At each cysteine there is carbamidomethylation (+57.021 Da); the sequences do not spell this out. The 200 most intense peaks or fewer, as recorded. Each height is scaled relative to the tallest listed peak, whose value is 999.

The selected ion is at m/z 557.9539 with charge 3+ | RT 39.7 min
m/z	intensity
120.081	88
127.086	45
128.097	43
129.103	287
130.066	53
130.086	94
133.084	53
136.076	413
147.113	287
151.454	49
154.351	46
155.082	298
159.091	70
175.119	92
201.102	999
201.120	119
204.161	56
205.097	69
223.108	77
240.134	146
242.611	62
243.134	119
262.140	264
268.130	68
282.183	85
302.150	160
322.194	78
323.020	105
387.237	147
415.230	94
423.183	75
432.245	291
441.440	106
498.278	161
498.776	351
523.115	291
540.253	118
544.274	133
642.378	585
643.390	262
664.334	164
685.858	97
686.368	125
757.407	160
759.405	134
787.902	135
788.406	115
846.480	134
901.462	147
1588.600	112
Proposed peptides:
* PGFLEN[Deamidated]QKDPLAVDK 0.55
* PGFLENQ[Deamidated]KDPLAVDK 0.35
Protein: Protein S100-A10 (S100A10, P60903)
Taxon: Homo sapiens
What each peak is under the best match:
  147.113 y_1
  262.140 y_2
  432.245 y_4
  642.378 y_6
  757.407 y_7
  685.858 y_12^2
  759.405 y_13^2
  787.902 y_14^2
  155.082 b_2
  302.150 b_3
  415.230 b_4
  544.274 b_5
  129.103 y_1-H2O
  130.086 y_1-NH3
  498.278 y_9-H2O^2
  498.776 y_9-NH3^2
  127.086 a_2
  387.237 a_4
  205.097 GF internal
  243.134 LE internal
  282.183 PLA internal
  120.081 imm(F)
  788.406 y_14^2 isotope

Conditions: This sample is of Homo sapiens origin. Recorded for this sample: run type: fraction series; strain: MHCC97H; material: cells; health: hepatocellular carcinoma; method: Q Exactive, data-dependent LC-MS/MS; fraction: fraction 2. The fragments were produced by HCD.